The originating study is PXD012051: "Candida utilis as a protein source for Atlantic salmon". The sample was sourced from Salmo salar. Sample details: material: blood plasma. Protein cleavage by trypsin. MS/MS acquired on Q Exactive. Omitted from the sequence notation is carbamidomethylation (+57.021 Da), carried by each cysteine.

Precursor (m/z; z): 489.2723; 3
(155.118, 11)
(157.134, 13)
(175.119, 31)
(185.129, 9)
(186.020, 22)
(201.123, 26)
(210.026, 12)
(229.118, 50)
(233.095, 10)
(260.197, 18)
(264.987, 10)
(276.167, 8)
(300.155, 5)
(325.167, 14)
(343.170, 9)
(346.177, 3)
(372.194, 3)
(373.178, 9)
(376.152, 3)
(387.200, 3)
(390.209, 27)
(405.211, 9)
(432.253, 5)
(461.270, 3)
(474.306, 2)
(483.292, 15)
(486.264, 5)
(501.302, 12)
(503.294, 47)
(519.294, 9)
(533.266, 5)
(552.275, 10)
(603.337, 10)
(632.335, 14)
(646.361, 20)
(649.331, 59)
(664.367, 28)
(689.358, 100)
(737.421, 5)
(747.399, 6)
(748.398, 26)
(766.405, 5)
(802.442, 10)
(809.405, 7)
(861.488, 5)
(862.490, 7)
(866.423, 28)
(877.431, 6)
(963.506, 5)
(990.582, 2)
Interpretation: KTVATYLGEIQSR
Conf.: very strong, 99%
Alternatives: none
Chemical formula: C64H108N18O21
Error: +1.0 ppm
Cleavages seen: 7 of 12
Source protein: Apolipoprotein Eb (LOC106605689, A0A1S3RXT3)
Residues: 203-215
Species: Salmo salar
Measured neutral mass: 1464.795 Da
Order not fixed by the main ion series: K1-T5, Q11-S12
What each peak is:
175.119  y1+
390.209  y3+
503.294  y4+
632.335  y5+
689.358  y6+
802.442  y7+
501.302  b5+
664.367  b6+
963.506  b9+
486.264  y4-NH3+
483.292  b5-H2O+
201.123  int. TV
300.155  int. LGE
Likely co-fragmented peptide: VEVPFTER/2 at m/z 488.76, with b2+ 229.118, y3+ 405.211, y4+ 552.275, y5+ 649.331, y6+ 748.398